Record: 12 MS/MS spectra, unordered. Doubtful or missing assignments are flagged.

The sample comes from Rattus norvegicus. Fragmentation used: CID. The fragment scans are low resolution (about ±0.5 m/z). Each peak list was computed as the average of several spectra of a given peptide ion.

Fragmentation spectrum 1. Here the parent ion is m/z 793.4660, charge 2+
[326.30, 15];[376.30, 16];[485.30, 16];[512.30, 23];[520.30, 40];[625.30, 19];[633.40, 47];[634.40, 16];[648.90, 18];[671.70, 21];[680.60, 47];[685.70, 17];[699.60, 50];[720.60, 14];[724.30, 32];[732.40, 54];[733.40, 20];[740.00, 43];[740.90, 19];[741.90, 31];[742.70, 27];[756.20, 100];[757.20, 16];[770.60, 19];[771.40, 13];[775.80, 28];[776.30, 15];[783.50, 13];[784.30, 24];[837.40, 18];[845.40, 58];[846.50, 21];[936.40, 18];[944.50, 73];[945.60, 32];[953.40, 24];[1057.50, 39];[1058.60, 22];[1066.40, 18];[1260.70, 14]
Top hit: LLGNMIVIVLGHHLG
Estimated probability: 99%
Peak annotations: 326.30 [y3 +HLG]; 520.30 [y5 +GH]; 633.40 [y6 +L]; 732.40 [y7 +V]; 845.40 [y8 +I]; 944.50 [y9 +V]; 1057.50 [y10 +I]; 680.60 [y13^2 +GNM]; 953.40 [b9]; 1066.40 [b10 +L]; 1260.70 [b12 +GH]; 699.60 [b13^2 +H]; 756.20 [b14^2 +L]; 512.30 [b5-NH3]; 625.30 [b6-NH3]; 837.40 [b8-NH3]; 936.40 [b9-NH3]; 784.30 [prec-H2O^2]; 634.40 [y6 13C]; 733.40 [y7 13C]; 846.50 [y8 13C]; 945.60 [y9 13C]; 1058.60 [y10 13C]

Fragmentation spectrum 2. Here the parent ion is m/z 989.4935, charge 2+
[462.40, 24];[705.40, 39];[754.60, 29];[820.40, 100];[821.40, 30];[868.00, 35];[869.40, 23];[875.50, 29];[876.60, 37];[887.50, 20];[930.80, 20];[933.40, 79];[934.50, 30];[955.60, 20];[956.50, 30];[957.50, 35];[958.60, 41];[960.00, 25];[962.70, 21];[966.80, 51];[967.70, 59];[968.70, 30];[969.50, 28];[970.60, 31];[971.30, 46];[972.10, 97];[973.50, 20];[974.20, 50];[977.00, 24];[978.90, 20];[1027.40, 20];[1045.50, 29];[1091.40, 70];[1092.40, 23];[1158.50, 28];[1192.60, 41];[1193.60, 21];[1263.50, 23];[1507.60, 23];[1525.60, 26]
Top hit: ILLLDM[Oxidation]ATSALDNESEAR
Estimated probability: 99%
Peak annotations: 462.40 [y4]; 705.40 [y6 +NE]; 820.40 [y7 +D]; 933.40 [y8 +L]; 1091.40 [y10 +SA]; 1192.60 [y11 +T]; 1263.50 [y12 +A]; 1525.60 [y14 +DM[Oxidation]]; 876.60 [y16^2 +LL]; 887.50 [b8]; 1045.50 [b10 +SA]; 1158.50 [b11 +L]; 1507.60 [y14-H2O]; 869.40 [b8-H2O]; 956.50 [b9-H2O]; 1027.40 [b10-H2O]; 821.40 [y7 13C]; 934.50 [y8 13C]; 1092.40 [y10 13C]; 1193.60 [y11 13C]

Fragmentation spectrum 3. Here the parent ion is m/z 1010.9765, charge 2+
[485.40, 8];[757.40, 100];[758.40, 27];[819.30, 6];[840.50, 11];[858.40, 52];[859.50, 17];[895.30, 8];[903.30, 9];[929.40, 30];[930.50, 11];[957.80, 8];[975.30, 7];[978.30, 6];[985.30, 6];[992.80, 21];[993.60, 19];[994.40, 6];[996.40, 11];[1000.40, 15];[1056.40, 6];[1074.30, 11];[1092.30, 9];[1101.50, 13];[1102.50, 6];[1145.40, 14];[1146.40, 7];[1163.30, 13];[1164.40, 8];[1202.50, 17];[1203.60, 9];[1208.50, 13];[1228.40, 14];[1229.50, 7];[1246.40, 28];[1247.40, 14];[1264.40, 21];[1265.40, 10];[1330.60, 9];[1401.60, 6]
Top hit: LDDFEAGATTAATPGEADLR
Estimated probability: 90%
Peak annotations: 757.40 [y7]; 858.40 [y8 +T]; 929.40 [y9 +A]; 1000.40 [y10 +A]; 1101.50 [y11 +T]; 1202.50 [y12 +T]; 1330.60 [y14 +GA]; 1401.60 [y15 +A]; 819.30 [b8]; 1092.30 [b11 +TTA]; 1163.30 [b12 +A]; 1264.40 [b13 +T]; 903.30 [b9-NH3]; 1074.30 [b11-H2O]; 1145.40 [b12-H2O]; 1246.40 [b13-H2O]; 758.40 [y7 13C]; 859.50 [y8 13C]; 930.50 [y9 13C]; 1102.50 [y11 13C]; 1146.40 [b12-H2O 13C]; 1164.40 [b12 13C]; 1203.60 [y12 13C]; 1247.40 [b13-H2O 13C]; 1265.40 [b13 13C]

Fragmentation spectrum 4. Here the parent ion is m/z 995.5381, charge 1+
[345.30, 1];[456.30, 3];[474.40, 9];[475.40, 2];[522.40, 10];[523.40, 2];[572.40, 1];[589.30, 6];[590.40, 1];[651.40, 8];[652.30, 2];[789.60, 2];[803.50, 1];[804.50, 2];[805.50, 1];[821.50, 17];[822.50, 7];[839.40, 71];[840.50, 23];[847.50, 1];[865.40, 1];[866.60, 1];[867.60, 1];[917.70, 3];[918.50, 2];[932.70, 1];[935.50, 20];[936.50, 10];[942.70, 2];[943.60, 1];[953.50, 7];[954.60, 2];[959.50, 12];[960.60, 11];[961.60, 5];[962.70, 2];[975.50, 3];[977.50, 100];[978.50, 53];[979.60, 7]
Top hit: HLRDEGLR
Estimated probability: 99%
Peak annotations: 474.40 [y4]; 589.30 [y5 +D]; 522.40 [b4]; 651.40 [b5 +E]; 821.50 [b7 +GL]; 977.50 [prec-H2O]; 475.40 [y4 13C]; 523.40 [b4 13C]; 590.40 [y5 13C]; 652.30 [b5 13C]; 822.50 [b7 13C]

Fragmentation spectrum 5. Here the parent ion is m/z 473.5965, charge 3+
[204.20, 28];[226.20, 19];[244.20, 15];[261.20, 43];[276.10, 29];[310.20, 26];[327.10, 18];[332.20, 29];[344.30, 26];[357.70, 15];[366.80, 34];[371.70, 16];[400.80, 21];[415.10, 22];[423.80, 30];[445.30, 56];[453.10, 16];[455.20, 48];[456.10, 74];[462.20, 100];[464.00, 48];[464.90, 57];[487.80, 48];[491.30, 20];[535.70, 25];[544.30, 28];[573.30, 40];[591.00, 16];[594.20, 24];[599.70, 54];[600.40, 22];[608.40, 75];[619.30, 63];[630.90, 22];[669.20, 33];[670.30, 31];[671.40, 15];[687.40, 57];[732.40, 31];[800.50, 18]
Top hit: KGTGFQLNQLQGK
Estimated probability: 99%
Peak annotations: 204.20 [y2 +GK]; 332.20 [y3 +Q]; 445.30 [y4 +L]; 573.30 [y5 +Q]; 687.40 [y6 +N]; 800.50 [y7 +L]; 400.80 [y7^2]; 464.90 [y8^2 +Q]; 491.30 [b5]; 619.30 [b6 +Q]; 310.20 [b6^2]; 732.40 [b7 +L]; 366.80 [b7^2]; 423.80 [b8^2 +N]; 487.80 [b9^2 +Q]; 544.30 [b10^2 +L]; 608.40 [b11^2 +Q]; 327.10 [b4-NH3]; 357.70 [b7-H2O^2]; 344.30 [b4 or y6^2]

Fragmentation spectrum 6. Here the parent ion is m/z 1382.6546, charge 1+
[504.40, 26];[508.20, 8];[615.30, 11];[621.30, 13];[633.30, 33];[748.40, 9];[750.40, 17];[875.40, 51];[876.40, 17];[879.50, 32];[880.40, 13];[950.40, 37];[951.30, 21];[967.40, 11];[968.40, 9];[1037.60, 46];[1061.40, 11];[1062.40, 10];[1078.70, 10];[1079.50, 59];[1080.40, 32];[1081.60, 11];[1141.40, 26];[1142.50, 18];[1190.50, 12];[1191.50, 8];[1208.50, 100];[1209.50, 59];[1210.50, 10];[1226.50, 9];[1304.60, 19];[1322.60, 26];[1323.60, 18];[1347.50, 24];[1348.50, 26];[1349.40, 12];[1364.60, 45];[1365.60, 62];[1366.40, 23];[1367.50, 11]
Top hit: IQHELEEAEER
Estimated probability: 50%
Could also be: LQHELEEAEER [50%]
Peak annotations (first sequence): 633.30 [y5]; 875.40 [y7 +LE]; 508.20 [b4]; 621.30 [b5 +L]; 750.40 [b6 +E]; 879.50 [b7 +E]; 950.40 [b8 +A]; 1079.50 [b9 +E]; 1208.50 [b10 +E]; 615.30 [y5-H2O]; 1061.40 [b9-H2O]; 1190.50 [b10-H2O]; 1364.60 [prec-H2O]; 1365.60 [prec-NH3]; 876.40 [y7 13C]; 880.40 [b7 13C]; 951.30 [b8 13C]; 1080.40 [b9 13C]; 1191.50 [b10-H2O 13C]; 1209.50 [b10 13C]

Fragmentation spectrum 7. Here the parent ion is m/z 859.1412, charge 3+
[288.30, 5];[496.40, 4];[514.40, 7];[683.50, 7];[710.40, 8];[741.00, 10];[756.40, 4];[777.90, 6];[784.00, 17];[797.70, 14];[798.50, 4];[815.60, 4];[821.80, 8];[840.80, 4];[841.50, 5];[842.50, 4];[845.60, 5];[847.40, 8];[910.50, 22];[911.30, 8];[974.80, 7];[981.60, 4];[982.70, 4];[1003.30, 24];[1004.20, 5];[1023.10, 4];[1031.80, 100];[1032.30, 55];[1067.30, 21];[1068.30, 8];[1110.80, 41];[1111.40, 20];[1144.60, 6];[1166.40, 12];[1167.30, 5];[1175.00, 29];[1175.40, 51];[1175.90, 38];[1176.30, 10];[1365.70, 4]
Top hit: ILESAGGQIIIDGIDVASIGLHDLR
Estimated probability: 99%
Peak annotations: 288.30 [y2 +LR]; 710.40 [y6]; 910.50 [y8 +SI]; 981.60 [y9 +A]; 1365.70 [y13]; 683.50 [y13^2]; 797.70 [y15^2 +ID]; 974.80 [y18^2 +QII]; 1003.30 [y19^2 +G]; 1031.80 [y20^2 +G]; 1067.30 [y21^2 +A]; 1110.80 [y22^2 +S]; 1175.40 [y23^2 +E]; 784.00 [y23^3]; 821.80 [y24^3 +L]; 514.40 [b5]; 756.40 [b8 +GGQ]; 982.70 [b10 +II]; 1144.60 [b23^2]; 1166.40 [y23-H2O^2]; 496.40 [b5-H2O]; 841.50 [a9]; 741.00 [y14^2 or y22^3]

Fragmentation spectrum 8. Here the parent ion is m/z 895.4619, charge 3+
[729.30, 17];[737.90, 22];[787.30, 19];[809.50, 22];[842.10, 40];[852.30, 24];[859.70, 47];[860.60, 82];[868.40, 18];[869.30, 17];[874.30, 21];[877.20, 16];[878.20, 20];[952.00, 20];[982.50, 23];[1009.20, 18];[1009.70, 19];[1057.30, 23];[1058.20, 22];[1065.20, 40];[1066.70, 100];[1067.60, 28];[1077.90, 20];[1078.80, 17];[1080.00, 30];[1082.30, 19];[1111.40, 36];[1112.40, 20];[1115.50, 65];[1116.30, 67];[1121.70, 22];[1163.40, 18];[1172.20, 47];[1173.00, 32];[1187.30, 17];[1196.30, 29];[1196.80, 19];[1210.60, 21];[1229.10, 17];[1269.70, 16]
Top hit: IDILVNNGGVAHASLVENTNMDIFK
Estimated probability: 99%
Peak annotations: 868.40 [y7]; 982.50 [y8 +N]; 1111.40 [y9 +E]; 1210.60 [y10 +V]; 952.00 [y18^2]; 1009.20 [y19^2 +N]; 1115.50 [y21^2 +VN]; 1172.20 [y22^2 +L]; 1229.10 [y23^2 +I]; 1066.70 [b11]; 737.90 [b15^2]; 1082.30 [b21^2]; 1196.30 [b23^2 +DI]; 1269.70 [b24^2 +F]; 1187.30 [b23-H2O^2]; 1067.60 [b11 13C]; 1112.40 [y9 13C]

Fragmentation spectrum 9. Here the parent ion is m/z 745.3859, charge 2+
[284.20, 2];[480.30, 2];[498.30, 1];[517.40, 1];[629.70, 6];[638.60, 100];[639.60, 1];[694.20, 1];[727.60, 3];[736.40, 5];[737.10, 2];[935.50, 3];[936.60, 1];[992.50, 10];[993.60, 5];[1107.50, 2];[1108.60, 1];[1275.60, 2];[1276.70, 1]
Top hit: LTPADGPSSFTLQR
Estimated probability: 90%
Peak annotations: 517.40 [y4]; 935.50 [y8]; 992.50 [y9 +G]; 1107.50 [y10 +D]; 638.60 [y12^2 +PA]; 498.30 [b5]; 480.30 [b5-H2O]; 284.20 [a3]; 736.40 [prec-H2O^2]; 936.60 [y8 13C]; 993.60 [y9 13C]; 1108.60 [y10 13C]

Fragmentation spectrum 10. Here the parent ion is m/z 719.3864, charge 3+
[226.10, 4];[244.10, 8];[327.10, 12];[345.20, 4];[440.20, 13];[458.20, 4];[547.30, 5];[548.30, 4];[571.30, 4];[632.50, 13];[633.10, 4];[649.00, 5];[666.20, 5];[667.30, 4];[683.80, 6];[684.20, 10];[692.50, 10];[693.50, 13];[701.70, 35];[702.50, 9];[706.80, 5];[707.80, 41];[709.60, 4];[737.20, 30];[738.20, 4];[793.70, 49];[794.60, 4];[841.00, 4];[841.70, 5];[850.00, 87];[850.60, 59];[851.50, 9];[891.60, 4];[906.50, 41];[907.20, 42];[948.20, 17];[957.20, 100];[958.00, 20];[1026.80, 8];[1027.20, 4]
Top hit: NETIILANTENTELKDLPK
Estimated probability: 90%
Peak annotations: 701.70 [y12^2]; 793.70 [y14^2 +LA]; 850.00 [y15^2 +I]; 906.50 [y16^2 +I]; 345.20 [b3 +NET]; 458.20 [b4 +I]; 571.30 [b5 +I]; 684.20 [b6 +L]; 692.50 [y12-H2O^2]; 841.00 [y15-H2O^2]; 632.50 [y17-H2O^3]; 327.10 [b3-H2O]; 440.20 [b4-H2O]; 649.00 [b12-H2O^2]; 891.60 [b16-H2O^2]; 737.20 [y13^2 or b7-H2O]; 948.20 [b17-H2O^2 or y17-H2O^2]; 957.20 [y17^2 or b17^2]

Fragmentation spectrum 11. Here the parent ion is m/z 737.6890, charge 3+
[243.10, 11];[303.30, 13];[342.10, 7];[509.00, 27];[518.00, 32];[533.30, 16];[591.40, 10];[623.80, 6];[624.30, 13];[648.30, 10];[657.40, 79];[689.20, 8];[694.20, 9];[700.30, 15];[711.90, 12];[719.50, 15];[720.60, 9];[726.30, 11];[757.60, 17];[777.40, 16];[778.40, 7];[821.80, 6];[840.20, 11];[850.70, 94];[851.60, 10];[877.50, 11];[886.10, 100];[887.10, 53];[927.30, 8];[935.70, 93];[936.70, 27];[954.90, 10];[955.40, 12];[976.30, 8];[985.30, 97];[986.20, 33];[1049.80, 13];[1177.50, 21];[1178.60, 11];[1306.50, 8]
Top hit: IEVVAGEHNIDEKEDTEQR
Estimated probability: 99%
Peak annotations: 303.30 [y2 +QR]; 533.30 [y4 +TE]; 648.30 [y5 +D]; 777.40 [y6 +E]; 518.00 [y8^2 +EK]; 689.20 [y11^2 +NID]; 757.60 [y12^2 +H]; 821.80 [y13^2 +E]; 850.70 [y14^2 +G]; 886.10 [y15^2 +A]; 591.40 [y15^3]; 935.70 [y16^2 +V]; 624.30 [y16^3]; 985.30 [y17^2 +V]; 657.40 [y17^3]; 1049.80 [y18^2 +E]; 700.30 [y18^3]; 243.10 [b2 +IE]; 342.10 [b3 +V]; 1177.50 [b11]; 1306.50 [b12 +E]; 840.20 [b15^2 +KED]; 955.40 [b17^2 +TE]; 927.30 [y16-NH3^2]; 778.40 [y6 13C]; 1178.60 [b11 13C]

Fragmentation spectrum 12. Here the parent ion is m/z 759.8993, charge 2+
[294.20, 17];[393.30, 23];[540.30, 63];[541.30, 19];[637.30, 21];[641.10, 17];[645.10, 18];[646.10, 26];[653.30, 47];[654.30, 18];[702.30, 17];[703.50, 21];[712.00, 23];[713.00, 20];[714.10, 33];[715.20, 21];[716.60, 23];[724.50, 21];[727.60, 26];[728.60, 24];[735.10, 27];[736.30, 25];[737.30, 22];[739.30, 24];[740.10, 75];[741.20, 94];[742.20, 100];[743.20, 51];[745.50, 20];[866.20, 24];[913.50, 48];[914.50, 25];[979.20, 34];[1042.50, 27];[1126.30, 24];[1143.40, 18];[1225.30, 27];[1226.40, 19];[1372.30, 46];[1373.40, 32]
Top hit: LDFTEFILM[Oxidation]VFK
Estimated probability: 99%
Peak annotations: 294.20 [y2 +FK]; 393.30 [y3 +V]; 540.30 [y4 +M[Oxidation]]; 653.30 [y5 +L]; 913.50 [y7 +FI]; 1042.50 [y8 +E]; 1143.40 [y9 +T]; 646.10 [y10^2 +F]; 703.50 [y11^2 +D]; 866.20 [b7]; 979.20 [b8 +L]; 1126.30 [b9 +M[Oxidation]]; 1225.30 [b10 +V]; 1372.30 [b11 +F]; 735.10 [b6-H2O]; 541.30 [y4 13C]; 654.30 [y5 13C]; 914.50 [y7 13C]; 1226.40 [b10 13C]; 1373.40 [b11 13C]